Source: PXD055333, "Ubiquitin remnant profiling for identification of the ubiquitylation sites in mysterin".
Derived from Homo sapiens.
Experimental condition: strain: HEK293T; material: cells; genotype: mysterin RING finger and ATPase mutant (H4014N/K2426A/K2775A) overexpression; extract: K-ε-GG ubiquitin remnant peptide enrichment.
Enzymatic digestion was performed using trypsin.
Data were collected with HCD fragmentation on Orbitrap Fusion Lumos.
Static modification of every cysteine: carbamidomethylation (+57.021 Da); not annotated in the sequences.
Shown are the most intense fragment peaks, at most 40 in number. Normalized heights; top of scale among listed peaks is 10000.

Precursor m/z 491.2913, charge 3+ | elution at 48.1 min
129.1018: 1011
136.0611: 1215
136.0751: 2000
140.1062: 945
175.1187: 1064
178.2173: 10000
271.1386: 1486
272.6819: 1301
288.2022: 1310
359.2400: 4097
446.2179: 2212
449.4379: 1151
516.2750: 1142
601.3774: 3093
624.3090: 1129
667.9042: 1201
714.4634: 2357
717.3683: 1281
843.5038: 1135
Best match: TK[GG]ATIELK[GG]ALR (0.85); or another sequence or form (0.15)
Modified residues: a diglycine remnant of ubiquitin on K2 and a diglycine remnant of ubiquitin on K8
Intensity explained: 36%
Bonds covered: 7 of 10
Source protein: SWI/SNF-related matrix-associated actin-dependent regulator of chromatin subfamily A member 4 (SMARCA4, P51532)
Position in protein: 398-408
Species: Homo sapiens
Observed mass: 1470.852 Da
Identified fragments: 175.1187: y1 +R, 288.2022: y2 +L, 359.2400: y3 +A, 601.3774: y4 +K[GG], 714.4634: y5 +L, 843.5038: y6 +E, 516.2750: b4